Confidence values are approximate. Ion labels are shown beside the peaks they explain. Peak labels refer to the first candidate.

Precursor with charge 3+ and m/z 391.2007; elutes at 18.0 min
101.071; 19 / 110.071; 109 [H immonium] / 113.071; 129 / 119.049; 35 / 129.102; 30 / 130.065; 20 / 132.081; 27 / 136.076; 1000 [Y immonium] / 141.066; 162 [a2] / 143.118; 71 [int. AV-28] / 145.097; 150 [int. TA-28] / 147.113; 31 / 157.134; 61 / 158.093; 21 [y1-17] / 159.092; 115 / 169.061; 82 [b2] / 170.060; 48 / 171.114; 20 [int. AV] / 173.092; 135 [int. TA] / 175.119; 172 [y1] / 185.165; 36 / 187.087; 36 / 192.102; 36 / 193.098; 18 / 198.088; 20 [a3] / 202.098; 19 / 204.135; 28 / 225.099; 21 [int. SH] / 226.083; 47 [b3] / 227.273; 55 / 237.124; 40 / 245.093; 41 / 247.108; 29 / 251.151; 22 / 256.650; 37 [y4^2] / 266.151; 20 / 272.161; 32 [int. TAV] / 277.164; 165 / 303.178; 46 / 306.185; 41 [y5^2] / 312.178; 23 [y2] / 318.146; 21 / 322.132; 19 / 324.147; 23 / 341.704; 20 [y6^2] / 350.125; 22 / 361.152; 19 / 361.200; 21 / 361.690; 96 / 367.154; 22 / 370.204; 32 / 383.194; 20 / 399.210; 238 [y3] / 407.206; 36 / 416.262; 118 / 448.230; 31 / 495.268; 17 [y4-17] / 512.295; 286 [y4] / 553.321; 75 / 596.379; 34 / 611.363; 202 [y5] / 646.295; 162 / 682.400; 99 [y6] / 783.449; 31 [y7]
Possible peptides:
- D[Dehydrated]AGYTAVISHR, good
Theoretical neutral mass: 1170.5782 Da; Mass error: +1.8 ppm; Intensity explained: 62%; Bonds covered: 9 of 10; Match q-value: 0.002; Measured neutral mass: 1170.580 Da

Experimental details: The sample was digested using trypsin. Fragmentation mode: HCD.